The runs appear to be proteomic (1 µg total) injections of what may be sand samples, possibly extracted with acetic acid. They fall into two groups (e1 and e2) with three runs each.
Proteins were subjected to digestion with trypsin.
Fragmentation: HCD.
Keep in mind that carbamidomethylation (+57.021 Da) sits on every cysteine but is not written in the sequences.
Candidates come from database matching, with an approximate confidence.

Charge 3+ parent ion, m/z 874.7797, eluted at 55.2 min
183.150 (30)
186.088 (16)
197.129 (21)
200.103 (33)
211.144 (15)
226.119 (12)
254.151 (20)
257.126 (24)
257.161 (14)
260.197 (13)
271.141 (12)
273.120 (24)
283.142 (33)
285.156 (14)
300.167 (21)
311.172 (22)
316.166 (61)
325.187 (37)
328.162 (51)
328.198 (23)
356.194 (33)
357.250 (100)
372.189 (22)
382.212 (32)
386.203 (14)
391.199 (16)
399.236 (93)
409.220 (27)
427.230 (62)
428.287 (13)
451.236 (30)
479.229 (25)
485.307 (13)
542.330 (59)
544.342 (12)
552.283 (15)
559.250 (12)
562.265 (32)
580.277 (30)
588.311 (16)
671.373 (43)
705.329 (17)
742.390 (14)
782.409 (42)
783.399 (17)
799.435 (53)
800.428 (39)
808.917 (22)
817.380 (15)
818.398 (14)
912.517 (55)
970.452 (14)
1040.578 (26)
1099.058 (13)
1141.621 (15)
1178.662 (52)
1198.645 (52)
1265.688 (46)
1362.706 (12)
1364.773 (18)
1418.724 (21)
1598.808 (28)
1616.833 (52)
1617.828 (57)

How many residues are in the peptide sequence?
Peptide length = 27 residues.

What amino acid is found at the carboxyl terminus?
That is lysine (K).

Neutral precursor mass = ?
The m/z less the proton mass (1.00728), all multiplied by 3, is 2621.317 Da.

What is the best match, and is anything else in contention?
AAGAGVPAFYTPTGYGTQIQEGGAPIK (confident)

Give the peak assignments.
[(183.150, "internal-PI-CO"), (186.088, "internal-GAG"), (197.129, "internal-VP"), (200.103, "b3+"), (211.144, "internal-PI"), (226.119, "internal-GAP"), (254.151, "internal-GVP"), (257.126, "internal-AGAG"), (260.197, "y2+"), (271.141, "b4+"), (283.142, "internal-GGAP"), (285.156, "internal-GAGV"), (300.167, "a5+"), (316.166, "internal-PAF"), (325.187, "internal-AGVP"), (328.162, "b5+"), (357.250, "y3+"), (399.236, "a6+"), (409.220, "b6-H2O+"), (427.230, "b6+"), (428.287, "y4+"), (479.229, "internal-PAFY"), (485.307, "y5+"), (542.330, "y6+"), (580.277, "internal-PAFYT"), (671.373, "y7+"), (742.390, "b9+"), (782.409, "y8-NH3+"), (799.435, "y8+"), (808.917, "y16++"), (912.517, "y9+"), (1040.578, "y10+"), (1141.621, "y11+"), (1198.645, "y12+"), (1418.724, "y14+"), (1598.808, "y16-H2O+"), (1616.833, "y16+"), (1617.828, "y16+ iso1")]

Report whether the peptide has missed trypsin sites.
Zero missed sites.

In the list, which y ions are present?
y2, y3, y4, y5, y6, y7, y8, y9, y10, y11, y12, y14 and y16.

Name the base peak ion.
m/z 357.250 is y3+: the last 3 residues (PIK), charge 1+.